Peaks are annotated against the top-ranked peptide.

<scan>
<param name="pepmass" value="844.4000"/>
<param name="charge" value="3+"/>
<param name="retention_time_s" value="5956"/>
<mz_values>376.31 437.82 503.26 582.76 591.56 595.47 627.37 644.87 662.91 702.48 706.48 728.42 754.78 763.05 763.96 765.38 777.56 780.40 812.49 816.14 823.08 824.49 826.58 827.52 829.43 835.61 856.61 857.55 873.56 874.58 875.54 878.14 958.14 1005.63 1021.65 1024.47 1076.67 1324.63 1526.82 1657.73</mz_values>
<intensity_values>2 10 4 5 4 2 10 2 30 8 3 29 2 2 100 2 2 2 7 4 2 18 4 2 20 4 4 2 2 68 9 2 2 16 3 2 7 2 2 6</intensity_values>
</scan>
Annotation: y1+ +K[TMT6plex] = 376.31 | y3+ +TN = 591.56 | y4+ +D = 706.48 | y5+ +A = 777.56 | y6+ +P = 874.58 | y6++ = 437.82 | y7+ +M = 1005.63 | y7++ = 503.26 | y8+ +A = 1076.67 | b4+ = 765.38 | b6+ +QM = 1024.47 | b9++ +TGA = 627.37 | b10+ +A = 1324.63 | b10++ = 662.91 | b11++ +M = 728.42 | b12+ +A = 1526.82 | b12++ = 763.96 | b13+ +M = 1657.73 | b13++ = 829.43 | b14++ +P = 878.14 | b17++ +ADT = 1021.65 | y6-H2O+ = 856.61 | y6+ M+1 = 875.54
Call: [TMT6plex]-MM[Oxidation]QEQMTGAAMAMPADTNK[TMT6plex]
ID confidence: low
Not ruled out: [TMT6plex]-M[Oxidation]MQEQMTGAAMAMPADTNK[TMT6plex] [low]; [TMT6plex]-MMQEQM[Oxidation]TGAAMAMPADTNK[TMT6plex] [very low]
These differ only in where the modification sits.
Observed mass: 2530.178 Da

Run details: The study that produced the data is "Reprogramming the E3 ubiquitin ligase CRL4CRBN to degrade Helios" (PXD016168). The biological source of the sample is Homo sapiens. Urea lysis, reduction/alkylation, methanol/chloroform precipitation, LysC/trypsin digestion, TMT 11-plex labelling, high-pH reversed-phase fractionation into 24 pooled fractions; nanoLC 190 min gradient on Orbitrap Fusion Lumos. Sample conditions: run type: fraction series; strain: Jurkat; material: cells; health: T-cell acute lymphoblastic leukemia cell line; time: 4 hours; tmt channels: vehicle (DMSO) x3, ALV1 1 µM, ALV2 1 µM; fraction: 12. Digestion enzyme: trypsin. These are CID spectra acquired on Orbitrap Fusion Lumos. Fragment masses are of low resolution, good to about 0.5 m/z.